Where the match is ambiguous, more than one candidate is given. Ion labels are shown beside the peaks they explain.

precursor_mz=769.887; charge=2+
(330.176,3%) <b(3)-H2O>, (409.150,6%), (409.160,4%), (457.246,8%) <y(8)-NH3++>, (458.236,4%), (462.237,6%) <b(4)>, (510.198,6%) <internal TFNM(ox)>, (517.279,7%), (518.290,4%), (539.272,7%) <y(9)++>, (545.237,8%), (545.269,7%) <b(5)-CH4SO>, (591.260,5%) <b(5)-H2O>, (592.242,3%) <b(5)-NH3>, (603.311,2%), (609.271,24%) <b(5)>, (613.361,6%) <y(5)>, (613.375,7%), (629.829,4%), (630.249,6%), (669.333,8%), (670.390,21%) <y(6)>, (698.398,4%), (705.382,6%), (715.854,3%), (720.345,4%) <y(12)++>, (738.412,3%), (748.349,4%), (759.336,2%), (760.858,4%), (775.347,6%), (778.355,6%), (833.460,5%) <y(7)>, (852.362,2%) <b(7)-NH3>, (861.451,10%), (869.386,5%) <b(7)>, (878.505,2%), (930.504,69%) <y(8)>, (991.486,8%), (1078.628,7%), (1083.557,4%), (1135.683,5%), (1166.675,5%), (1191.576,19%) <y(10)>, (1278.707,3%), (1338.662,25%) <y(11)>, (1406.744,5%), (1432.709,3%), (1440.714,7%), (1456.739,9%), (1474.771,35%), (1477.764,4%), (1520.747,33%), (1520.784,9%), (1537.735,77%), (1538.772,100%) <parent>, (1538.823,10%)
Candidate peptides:
  VTFNM(ox)PYGPEVIR	99%
Modified residues: oxidation on M5; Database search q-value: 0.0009; Measured neutral mass: 1537.759 Da; Order not shown by the fragments: P9-R13

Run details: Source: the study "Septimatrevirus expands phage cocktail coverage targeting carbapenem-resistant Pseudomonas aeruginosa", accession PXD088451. Septimatrevirus and Pbunavirus phages were isolated and characterized for host range against carbapenem-resistant Pseudomonas aeruginosa, cytotoxicity and cocktail stability. Proteomics was used to characterize a purified phage preparation (virion proteins); a single run is deposited. Digestion of the proteins employed trypsin. Measurements were performed with timsTOF HT as the instrument.